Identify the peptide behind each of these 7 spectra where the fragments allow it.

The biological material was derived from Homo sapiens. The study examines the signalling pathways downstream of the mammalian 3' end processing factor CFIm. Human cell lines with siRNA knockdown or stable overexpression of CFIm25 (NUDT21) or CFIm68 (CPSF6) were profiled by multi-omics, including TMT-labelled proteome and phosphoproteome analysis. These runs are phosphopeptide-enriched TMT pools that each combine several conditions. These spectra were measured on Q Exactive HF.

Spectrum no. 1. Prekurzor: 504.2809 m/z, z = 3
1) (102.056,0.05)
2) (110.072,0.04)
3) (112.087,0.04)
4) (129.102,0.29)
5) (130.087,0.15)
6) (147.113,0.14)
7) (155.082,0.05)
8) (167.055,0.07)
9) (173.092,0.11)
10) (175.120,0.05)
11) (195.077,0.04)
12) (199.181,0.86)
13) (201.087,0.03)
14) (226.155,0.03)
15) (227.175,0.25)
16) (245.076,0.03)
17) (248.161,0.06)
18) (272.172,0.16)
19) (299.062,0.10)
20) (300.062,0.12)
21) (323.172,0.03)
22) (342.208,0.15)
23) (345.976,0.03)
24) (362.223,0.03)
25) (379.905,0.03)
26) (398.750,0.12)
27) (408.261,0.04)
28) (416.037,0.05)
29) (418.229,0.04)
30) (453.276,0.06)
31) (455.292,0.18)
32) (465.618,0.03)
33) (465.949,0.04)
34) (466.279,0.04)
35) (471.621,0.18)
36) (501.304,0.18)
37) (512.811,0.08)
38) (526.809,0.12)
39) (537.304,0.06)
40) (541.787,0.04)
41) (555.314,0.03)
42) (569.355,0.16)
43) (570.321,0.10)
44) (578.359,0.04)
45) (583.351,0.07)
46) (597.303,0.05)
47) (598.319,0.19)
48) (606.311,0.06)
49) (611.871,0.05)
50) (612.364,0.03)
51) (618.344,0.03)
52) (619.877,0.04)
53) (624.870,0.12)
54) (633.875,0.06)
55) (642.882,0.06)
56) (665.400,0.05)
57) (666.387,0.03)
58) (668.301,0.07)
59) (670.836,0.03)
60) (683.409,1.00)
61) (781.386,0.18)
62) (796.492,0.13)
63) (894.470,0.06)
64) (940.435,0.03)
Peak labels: none made
Best match: no reliable match

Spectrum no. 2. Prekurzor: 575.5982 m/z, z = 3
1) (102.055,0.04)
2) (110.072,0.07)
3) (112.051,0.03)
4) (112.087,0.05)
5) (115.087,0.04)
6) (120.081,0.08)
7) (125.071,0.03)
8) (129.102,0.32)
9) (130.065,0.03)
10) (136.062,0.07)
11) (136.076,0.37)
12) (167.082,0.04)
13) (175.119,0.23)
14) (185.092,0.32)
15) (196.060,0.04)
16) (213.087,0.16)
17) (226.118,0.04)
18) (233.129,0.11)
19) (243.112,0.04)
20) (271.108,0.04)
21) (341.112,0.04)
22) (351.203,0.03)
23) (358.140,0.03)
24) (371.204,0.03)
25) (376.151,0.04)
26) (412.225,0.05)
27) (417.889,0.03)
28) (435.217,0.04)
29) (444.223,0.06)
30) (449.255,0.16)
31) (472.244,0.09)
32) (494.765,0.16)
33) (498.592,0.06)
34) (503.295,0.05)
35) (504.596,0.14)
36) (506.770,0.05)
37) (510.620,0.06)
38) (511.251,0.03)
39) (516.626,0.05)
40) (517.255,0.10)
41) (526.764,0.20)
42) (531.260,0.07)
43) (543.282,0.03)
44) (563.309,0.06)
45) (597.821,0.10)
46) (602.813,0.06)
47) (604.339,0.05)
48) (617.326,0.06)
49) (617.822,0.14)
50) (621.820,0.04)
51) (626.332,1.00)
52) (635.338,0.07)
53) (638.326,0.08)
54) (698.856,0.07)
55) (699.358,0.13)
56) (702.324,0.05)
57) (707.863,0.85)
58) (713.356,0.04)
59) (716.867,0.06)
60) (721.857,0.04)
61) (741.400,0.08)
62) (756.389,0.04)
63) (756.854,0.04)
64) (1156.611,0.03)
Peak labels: 175.119 = y1, 503.295 = y4, 604.339 = y5, 741.400 = y6, 371.204 = y6^2, 449.255 = y7^2, 506.770 = y8^2, 563.309 = y9^2, 756.854 = y12^2, 213.087 = b2, 376.151 = b3, 597.821 = y10-H3PO4^2, 626.332 = y11-H3PO4^2, 707.863 = y12-H3PO4^2, 756.389 = y13-H3PO4^2, 358.140 = b3-H2O, 185.092 = a2, 110.072 = imm. H, 112.087 = imm. R-NH3, 136.076 = imm. Y
Best match: DPYGS(ph)LDRHTQTVR
Match confidence: secure

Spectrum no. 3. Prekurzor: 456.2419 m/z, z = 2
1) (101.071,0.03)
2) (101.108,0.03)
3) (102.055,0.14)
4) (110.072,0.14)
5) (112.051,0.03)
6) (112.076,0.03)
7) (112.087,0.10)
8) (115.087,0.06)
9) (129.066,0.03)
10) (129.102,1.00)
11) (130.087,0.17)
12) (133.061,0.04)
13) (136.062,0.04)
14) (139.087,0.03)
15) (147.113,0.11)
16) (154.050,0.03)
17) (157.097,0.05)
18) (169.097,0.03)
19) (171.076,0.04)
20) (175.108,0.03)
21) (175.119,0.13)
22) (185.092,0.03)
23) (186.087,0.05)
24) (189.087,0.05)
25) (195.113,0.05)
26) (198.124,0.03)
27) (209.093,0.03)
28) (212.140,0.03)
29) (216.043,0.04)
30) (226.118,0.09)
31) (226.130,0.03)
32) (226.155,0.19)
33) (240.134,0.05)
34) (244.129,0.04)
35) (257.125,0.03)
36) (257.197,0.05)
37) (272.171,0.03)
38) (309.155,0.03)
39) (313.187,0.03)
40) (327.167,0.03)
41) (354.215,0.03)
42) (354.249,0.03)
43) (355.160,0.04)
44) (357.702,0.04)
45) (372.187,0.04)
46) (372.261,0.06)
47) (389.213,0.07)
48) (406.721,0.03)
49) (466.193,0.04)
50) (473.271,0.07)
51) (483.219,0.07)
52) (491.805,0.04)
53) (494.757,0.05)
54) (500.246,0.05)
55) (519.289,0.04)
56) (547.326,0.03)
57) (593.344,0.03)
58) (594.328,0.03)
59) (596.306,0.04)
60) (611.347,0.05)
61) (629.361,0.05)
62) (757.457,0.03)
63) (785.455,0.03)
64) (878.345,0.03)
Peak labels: none made
Best match: unidentified

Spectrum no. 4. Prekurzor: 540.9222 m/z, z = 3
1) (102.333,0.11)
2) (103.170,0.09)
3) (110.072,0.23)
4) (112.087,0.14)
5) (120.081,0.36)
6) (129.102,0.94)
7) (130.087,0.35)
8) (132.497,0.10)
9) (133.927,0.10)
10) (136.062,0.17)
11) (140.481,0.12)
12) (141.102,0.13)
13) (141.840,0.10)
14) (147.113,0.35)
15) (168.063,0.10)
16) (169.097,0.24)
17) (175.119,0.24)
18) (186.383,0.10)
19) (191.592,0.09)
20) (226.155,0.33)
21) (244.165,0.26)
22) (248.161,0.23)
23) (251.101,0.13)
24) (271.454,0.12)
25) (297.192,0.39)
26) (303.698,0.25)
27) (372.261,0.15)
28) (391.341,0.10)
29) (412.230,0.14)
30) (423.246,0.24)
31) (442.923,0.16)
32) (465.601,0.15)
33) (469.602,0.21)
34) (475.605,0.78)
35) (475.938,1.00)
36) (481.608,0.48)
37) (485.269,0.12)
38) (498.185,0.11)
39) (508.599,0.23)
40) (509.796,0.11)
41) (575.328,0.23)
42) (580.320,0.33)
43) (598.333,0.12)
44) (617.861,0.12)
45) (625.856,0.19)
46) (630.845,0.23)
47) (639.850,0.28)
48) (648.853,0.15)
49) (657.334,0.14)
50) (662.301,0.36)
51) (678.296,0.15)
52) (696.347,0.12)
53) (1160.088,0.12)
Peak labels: none made
Best match: no reliable match

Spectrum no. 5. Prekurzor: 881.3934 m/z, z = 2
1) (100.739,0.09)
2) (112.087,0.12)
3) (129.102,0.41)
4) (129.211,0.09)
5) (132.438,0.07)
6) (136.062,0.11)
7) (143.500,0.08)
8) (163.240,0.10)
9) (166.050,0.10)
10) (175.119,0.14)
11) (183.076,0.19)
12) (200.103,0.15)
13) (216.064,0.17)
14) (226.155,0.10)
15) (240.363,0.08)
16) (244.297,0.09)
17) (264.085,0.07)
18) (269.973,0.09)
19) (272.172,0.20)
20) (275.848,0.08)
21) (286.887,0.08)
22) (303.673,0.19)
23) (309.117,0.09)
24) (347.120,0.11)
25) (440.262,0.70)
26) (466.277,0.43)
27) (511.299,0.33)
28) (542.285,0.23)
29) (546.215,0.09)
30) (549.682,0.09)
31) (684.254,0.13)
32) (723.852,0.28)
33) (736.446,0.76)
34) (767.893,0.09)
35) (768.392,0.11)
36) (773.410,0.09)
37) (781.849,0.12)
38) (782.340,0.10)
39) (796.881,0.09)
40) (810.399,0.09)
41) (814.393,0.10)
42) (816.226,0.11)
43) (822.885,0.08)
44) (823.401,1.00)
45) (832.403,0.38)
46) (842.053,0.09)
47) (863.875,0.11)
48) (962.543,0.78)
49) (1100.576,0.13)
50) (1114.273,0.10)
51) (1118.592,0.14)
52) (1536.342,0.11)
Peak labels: 175.119 = y1, 272.172 = y2, 440.262 = y4, 511.299 = y5, 736.446 = y7, 962.543 = y9, 781.849 = y15^2, 200.103 = b2, 546.215 = b6, 1118.592 = y11-H3PO4, 796.881 = y16-H3PO4^2, 183.076 = b2-NH3, 832.403 = p-H3PO4^2, 226.155 = int(PK), 347.120 = int(SGSD), 112.087 = imm. R-NH3, 782.340 = y15^2 iso1
Best match: AQSGSDSS(ph)PEPKAPAPR
Match confidence: favoured
Close rivals: AQSGSDS(ph)SPEPKAPAPR, outside chance
The peaks do not settle the modification site.

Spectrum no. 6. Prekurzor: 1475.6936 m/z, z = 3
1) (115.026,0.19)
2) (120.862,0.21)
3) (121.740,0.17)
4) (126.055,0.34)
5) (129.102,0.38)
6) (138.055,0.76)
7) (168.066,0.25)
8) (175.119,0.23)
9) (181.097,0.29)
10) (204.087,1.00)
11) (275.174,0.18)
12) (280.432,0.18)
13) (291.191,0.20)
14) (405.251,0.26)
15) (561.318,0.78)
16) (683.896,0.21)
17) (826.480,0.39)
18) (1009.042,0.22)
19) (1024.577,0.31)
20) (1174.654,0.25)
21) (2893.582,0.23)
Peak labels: none made
Best match: not identified

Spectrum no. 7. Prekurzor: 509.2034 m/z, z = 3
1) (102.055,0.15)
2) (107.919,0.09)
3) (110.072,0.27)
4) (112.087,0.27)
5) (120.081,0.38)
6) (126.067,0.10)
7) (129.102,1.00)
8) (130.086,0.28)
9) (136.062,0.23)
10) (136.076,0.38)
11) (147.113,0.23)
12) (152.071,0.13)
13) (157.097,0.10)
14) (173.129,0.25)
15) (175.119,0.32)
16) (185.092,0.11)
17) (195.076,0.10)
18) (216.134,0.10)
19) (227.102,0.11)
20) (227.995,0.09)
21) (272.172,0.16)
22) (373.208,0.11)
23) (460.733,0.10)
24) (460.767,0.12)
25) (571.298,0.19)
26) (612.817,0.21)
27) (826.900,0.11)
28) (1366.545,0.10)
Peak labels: none made
Best match: unassigned